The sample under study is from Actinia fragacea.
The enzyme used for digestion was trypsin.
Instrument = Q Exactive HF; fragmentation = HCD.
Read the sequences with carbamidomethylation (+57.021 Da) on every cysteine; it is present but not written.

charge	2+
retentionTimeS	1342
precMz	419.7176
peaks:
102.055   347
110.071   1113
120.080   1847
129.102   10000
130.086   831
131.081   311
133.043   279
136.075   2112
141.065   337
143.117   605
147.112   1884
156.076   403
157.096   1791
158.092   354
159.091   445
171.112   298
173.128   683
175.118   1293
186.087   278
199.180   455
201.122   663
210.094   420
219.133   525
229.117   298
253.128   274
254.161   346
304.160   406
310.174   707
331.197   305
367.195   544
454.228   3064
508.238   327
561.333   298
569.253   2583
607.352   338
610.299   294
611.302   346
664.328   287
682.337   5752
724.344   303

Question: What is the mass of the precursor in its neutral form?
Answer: Taking the proton mass 1.00728 off the m/z and then multiplying by 2 gives 837.421 Da.

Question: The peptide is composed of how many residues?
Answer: 8 residues long.

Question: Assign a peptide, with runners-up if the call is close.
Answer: GVLDSGYK
Certainty: 99%
Not ruled out: none

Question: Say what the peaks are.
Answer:
129.102 a2
130.086 y1-NH3
136.075 immonium Y
147.112 y1
157.096 b2
201.122 internal-LD-CO
229.117 internal-LD
310.174 y2
367.195 y3
454.228 y4
569.253 y5
664.328 y6-H2O
682.337 y6

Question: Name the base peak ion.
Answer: It is a2 at m/z 129.102: the first 2 residues (GV), charge 1+, minus CO.